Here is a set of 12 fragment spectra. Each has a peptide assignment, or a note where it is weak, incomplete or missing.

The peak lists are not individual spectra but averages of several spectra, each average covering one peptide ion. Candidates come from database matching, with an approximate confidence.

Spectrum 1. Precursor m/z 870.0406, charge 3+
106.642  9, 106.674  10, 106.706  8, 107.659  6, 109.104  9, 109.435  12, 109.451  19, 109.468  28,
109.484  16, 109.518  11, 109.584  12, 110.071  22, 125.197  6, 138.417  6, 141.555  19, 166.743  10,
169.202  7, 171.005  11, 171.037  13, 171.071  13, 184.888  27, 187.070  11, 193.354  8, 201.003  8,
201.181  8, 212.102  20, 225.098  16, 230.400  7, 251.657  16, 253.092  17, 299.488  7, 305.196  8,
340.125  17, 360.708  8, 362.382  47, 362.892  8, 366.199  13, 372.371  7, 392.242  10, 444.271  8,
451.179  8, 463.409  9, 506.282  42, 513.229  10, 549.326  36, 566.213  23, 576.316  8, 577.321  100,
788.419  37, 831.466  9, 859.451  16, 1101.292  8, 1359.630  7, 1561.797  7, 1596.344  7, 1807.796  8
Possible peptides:
1) (itraq8)-SGGAPGGAGGESSTEEEDESHDEL | 0.90
Chemical formula: C96[13C]7H158N29[15N]O49 | Protein: Heat shock 70 kDa protein BIP1 (BIP1, Q9LKR3) | Taxon: Arabidopsis thaliana | Residues whose order the peaks leave open: P5-G7, G9-S20, H21-L24
Marked peaks: y4 at 513.23, b1 at 392.24, b3 at 506.28, b4 at 577.32, b7 at 788.42, b8 at 859.45, b14-H2O at 1359.63, a4 at 549.33, a8 at 831.47, PGG internal at 212.10, SHD internal at 340.13, immonium H at 110.07

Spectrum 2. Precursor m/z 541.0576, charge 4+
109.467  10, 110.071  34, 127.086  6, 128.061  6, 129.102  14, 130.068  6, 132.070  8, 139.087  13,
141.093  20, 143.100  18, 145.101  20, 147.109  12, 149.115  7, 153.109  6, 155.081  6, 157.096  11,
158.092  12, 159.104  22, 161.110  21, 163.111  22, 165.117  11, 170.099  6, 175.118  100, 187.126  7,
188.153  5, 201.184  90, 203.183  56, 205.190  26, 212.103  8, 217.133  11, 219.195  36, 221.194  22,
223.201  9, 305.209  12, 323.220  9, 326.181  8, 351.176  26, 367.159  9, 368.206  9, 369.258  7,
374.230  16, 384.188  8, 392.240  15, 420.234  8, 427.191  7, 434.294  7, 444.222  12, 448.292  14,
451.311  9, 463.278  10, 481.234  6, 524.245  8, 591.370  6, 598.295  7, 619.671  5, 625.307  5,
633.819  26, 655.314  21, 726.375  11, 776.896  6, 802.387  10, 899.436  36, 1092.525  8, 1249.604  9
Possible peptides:
1) (itraq8)-SAK(itraq8)PGGRPFGGPPGDR | 0.99
Chemical formula: C81[13C]14H153N29[15N]2O26 | Residues whose order the peaks leave open: P4-R7, G11-P12, P13-D15
Marked peaks: y1 at 175.12, y4 at 444.22, y6 at 598.30, y7 at 655.31, y8 at 802.39, y9 at 899.44, y13 2+ at 633.82, b1 at 392.24, b2 at 463.28, b3 2+ at 448.29, y1-NH3 at 158.09, y4-NH3 at 427.19, y5-NH3 at 524.25, y13-NH3 at 1249.60, y13-NH3 2+ at 625.31, PGG internal at 212.10, PPGD internal at 367.16, PGGR internal at 368.21, whole tag at 305.21

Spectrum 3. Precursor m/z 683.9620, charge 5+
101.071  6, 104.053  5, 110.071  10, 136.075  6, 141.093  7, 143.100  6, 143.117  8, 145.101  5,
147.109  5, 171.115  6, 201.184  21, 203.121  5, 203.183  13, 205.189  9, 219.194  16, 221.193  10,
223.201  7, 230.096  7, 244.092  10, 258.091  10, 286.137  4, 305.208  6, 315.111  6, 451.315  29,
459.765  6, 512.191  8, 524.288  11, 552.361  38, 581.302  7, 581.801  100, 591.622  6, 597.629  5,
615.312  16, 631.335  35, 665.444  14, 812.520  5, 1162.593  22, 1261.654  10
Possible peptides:
1) (itraq8)-RQETVEDVPC(cam)GNTVAMVGLDQFITK(itraq8) | 0.90
Chemical formula: C133[13C]14H243N39[15N]2O47S2 | Protein: Elongation factor 2 (LOS1, Q9ASR1) | Taxon: Arabidopsis thaliana | Residues whose order the peaks leave open: R1-V5, P9-Q21
Marked peaks: y1 at 451.32, y2 at 552.36, y3 at 665.44, y4 at 812.52, b5 2+ at 459.77, b6 2+ at 524.29, b7 at 1162.59, b7 2+ at 581.80, b8 at 1261.65, b8 2+ at 631.34, VA-CO internal at 143.12, VA internal at 171.12, PC(cam)-CO internal at 230.10, DQ internal at 244.09, PC(cam) internal at 258.09, GLD internal at 286.14, PC(cam)G internal at 315.11, immonium Q at 101.07, immonium M at 104.05, whole tag at 305.21

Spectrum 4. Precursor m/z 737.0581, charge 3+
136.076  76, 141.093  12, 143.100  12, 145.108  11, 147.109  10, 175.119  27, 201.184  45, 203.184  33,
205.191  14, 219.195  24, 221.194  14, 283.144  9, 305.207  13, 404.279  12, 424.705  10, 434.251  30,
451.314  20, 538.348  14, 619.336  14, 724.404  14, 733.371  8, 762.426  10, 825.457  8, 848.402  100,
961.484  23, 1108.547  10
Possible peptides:
1) (itraq8)-EGQNDIFYITGESK(itraq8) | 0.99
Chemical formula: C84[13C]14H153N23[15N]2O32 | Residues whose order the peaks leave open: G2-Q3, Y8-I9, G11-E12
Marked peaks: y1 at 451.31, y2 at 538.35, y4 at 724.40, y5 at 825.46, b1 at 434.25, b3 at 619.34, b4 at 733.37, b5 at 848.40, b6 at 961.48, b7 at 1108.55, immonium Y at 136.08, whole tag at 305.21

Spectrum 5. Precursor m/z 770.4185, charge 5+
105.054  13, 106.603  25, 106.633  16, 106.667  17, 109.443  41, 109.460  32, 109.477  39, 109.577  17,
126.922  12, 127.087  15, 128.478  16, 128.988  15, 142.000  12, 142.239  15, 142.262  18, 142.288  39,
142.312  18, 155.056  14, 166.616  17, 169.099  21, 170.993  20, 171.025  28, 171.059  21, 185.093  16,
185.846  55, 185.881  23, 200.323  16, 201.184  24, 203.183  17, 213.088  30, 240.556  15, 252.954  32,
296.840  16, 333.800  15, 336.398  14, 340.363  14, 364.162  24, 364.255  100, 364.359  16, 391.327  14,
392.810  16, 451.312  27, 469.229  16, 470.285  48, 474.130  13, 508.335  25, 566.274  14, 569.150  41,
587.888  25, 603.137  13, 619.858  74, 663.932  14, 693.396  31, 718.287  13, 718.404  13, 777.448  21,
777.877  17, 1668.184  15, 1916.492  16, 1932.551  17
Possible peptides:
1) (itraq8)-K(itraq8)SDLGEFPAPDPSVLVQNFNISDFNGK(itraq8) | 0.60
Marked peaks: y1 at 451.31, y2 at 508.34, b3 2+ at 470.29, b6 2+ at 619.86, b7 2+ at 693.40, b9 2+ at 777.45

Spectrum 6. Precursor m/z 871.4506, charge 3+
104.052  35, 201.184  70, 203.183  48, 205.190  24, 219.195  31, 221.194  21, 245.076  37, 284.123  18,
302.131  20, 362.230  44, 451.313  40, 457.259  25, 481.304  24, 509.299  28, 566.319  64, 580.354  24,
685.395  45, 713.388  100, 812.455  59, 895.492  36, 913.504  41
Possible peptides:
1) (itraq8)-GFGFVTMSSVDEAETAVEK(itraq8) | 0.90
Chemical formula: C101[13C]14H182N26[15N]2O38S | Protein: 31 kDa ribonucleoprotein, chloroplastic (CP31A, Q04836) | Taxon: Arabidopsis thaliana | Residues whose order the peaks leave open: M7-V17
Marked peaks: y1 at 451.31, y2 at 580.35, b1 at 362.23, b2 at 509.30, b3 at 566.32, b4 at 713.39, b5 at 812.46, b6 at 913.50, b6-H2O at 895.49, a2 at 481.30, a4 at 685.40, DE internal at 245.08, SVD-H2O internal at 284.12, SVD internal at 302.13, immonium M at 104.05

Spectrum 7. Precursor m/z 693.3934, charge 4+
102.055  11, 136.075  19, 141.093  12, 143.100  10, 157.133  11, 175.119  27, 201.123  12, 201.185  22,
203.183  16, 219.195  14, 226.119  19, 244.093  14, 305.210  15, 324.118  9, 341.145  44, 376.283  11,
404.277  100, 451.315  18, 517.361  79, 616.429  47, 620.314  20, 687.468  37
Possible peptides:
1) (itraq8)-VIVAIENPQDIIVQSARPYGQR | 0.90
Chemical formula: C116[13C]7H204N35[15N]O36 | Protein: Small ribosomal subunit protein uS2z (RPSaA, Q08682) | Taxon: Arabidopsis thaliana | Residues whose order the peaks leave open: I5-R17, P18-Q21
Marked peaks: y1 at 175.12, y5 at 620.31, b1 at 404.28, b2 at 517.36, b3 at 616.43, b4 at 687.47, a1 at 376.28, PQ internal at 226.12, EN internal at 244.09, ENP internal at 341.15, immonium E at 102.06, immonium Y at 136.08, whole tag at 305.21

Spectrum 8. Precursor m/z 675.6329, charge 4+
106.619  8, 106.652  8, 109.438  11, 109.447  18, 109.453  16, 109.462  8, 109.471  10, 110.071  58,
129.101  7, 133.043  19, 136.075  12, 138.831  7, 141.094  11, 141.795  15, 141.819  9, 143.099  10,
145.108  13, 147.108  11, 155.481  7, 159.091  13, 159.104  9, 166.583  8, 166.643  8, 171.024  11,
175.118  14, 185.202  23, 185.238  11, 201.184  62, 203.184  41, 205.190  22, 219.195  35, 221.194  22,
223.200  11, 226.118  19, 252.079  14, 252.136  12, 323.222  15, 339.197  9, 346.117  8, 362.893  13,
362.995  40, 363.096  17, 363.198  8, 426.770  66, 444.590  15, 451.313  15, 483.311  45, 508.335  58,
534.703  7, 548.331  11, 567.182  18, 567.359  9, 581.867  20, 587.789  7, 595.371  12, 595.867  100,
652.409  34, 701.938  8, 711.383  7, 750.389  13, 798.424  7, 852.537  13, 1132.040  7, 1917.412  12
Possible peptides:
1) (itraq8)-K(itraq8)DLPQIVC(cam)ANC(cam)NGLGK(itraq8) | 0.90
Chemical formula: C95[13C]21H199N32[15N]3O33S2 | Residues whose order the peaks leave open: K1-D2, P4-Q5, C8-L14
Marked peaks: y1 at 451.31, y2 at 508.34, b2 at 852.54, b2 2+ at 426.77, b3 2+ at 483.31, b5 2+ at 595.87, b6 2+ at 652.41, b7 2+ at 701.94, LPQ internal at 339.20, C(cam)AN internal at 346.12, immonium C(cam) at 133.04

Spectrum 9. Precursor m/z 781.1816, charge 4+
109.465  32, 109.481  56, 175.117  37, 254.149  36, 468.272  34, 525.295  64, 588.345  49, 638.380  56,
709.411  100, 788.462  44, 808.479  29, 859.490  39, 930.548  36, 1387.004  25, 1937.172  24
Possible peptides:
1) (itraq8)-YGIAVGNTPGVLTETTAELAASLSLAAAR | 0.90
Chemical formula: C130[13C]7H229N36[15N]O45 | Protein: Glycerate dehydrogenase HPR, peroxisomal (HPR, Q9C9W5) | Taxon: Arabidopsis thaliana | Residues whose order the peaks leave open: G6-L19, S22-L23, S24-A28
Marked peaks: y1 at 175.12, y6 at 588.35, y8 at 788.46, y9 at 859.49, y10 at 930.55, b1 at 468.27, b2 at 525.30, b3 at 638.38, b4 at 709.41, b5 at 808.48, PGV internal at 254.15

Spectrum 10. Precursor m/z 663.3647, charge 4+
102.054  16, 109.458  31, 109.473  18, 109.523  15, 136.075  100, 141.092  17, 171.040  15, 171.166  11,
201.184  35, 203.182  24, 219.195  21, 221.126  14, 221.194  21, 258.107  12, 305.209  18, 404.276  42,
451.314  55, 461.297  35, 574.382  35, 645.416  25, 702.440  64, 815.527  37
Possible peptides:
1) (itraq8)-VGLAGLYQEASMLTFEGQK(itraq8) | 0.90
Chemical formula: C105[13C]14H192N28[15N]2O35S | Protein: Nuclear transport factor 2B (NTF2B, Q9C7F5) | Taxon: Arabidopsis thaliana | Residues whose order the peaks leave open: Y7-Q18
Marked peaks: y1 at 451.31, b1 at 404.28, b2 at 461.30, b3 at 574.38, b4 at 645.42, b5 at 702.44, b6 at 815.53, QE internal at 258.11, immonium E at 102.05, immonium Y at 136.08, whole tag at 305.21

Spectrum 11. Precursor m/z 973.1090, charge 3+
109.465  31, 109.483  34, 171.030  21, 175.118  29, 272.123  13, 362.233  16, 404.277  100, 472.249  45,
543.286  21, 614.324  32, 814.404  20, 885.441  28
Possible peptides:
1) (itraq8)-VPEEEEGEGEAGEGEAEAAEAAPAER | 0.90
Chemical formula: C112[13C]7H185N32[15N]O52 | Protein: Proteasome subunit alpha type-1-A (PAF1, P34066) | Taxon: Arabidopsis thaliana | Residues whose order the peaks leave open: P2-E17, A19-E20, P23-E25
Marked peaks: y1 at 175.12, y4 at 472.25, y5 at 543.29, y6 at 614.32, y8 at 814.40, y9 at 885.44, b1 at 404.28, AEA internal at 272.12

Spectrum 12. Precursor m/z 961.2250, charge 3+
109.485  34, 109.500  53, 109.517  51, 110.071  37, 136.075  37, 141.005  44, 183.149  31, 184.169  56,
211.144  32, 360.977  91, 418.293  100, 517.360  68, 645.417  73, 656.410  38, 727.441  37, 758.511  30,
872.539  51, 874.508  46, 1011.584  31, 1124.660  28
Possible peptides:
1) (itraq8)-LVQLNYNIPLVADIHFAPTVALR | 0.90
Chemical formula: C128[13C]7H217N34[15N]O34 | Protein: 4-hydroxy-3-methylbut-2-en-1-yl diphosphate synthase (ferredoxin), chloroplastic (ISPG, F4K0E8) | Taxon: Arabidopsis thaliana | Residues whose order the peaks leave open: Y6-D13, P18-R23
Marked peaks: y6 at 656.41, y7 at 727.44, y8 at 874.51, y9 at 1011.58, y10 at 1124.66, b1 at 418.29, b2 at 517.36, b3 at 645.42, b4 at 758.51, b5 at 872.54, IP-CO internal at 183.15, IP internal at 211.14, immonium H at 110.07, immonium Y at 136.08

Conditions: The sample analysed here came from Arabidopsis thaliana. Fragmentation | HCD.